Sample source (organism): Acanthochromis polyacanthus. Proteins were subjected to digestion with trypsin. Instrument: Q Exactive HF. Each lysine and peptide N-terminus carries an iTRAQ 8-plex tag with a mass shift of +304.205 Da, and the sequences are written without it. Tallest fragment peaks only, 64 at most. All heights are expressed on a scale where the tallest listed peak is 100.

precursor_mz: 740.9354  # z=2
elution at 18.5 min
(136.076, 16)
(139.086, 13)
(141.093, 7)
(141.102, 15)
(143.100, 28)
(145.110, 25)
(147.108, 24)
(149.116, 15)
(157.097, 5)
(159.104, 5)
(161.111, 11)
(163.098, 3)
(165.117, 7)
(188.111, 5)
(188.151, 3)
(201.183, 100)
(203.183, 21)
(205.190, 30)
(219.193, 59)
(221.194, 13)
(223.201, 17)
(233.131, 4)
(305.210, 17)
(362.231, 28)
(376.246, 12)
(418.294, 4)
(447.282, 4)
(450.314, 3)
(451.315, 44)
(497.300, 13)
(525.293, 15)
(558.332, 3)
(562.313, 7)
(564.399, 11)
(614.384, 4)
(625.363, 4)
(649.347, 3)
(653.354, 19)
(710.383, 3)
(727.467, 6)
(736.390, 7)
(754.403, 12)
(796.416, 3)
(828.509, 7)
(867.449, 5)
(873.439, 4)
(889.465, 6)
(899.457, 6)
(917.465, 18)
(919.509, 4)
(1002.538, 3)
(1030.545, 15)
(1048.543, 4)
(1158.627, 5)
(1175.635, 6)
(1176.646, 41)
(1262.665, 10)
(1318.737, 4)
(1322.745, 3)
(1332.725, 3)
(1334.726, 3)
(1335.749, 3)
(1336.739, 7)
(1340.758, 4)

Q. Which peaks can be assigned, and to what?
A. 451.315 -> y1, 564.399 -> y2, 727.467 -> y3, 828.509 -> y4, 362.231 -> b1, 525.293 -> b2, 653.354 -> b3, 754.403 -> b4, 917.465 -> b5, 1030.545 -> b6, 736.390 -> b4-H2O, 899.457 -> b5-H2O, 497.300 -> a2, 625.363 -> a3, 889.465 -> a5, 136.076 -> imm(Y), 305.210 -> tag ion

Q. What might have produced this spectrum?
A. GYQTYIK
Posterior probability: 99%
Could also be: none found
Looks chimeric with: AADSFAYK, 2+, precursor 740.92. Ions: 447.282 -> b2, 562.313 -> b3, 649.347 -> b4, 796.416 -> b5, 867.449 -> b6, 919.509 -> y5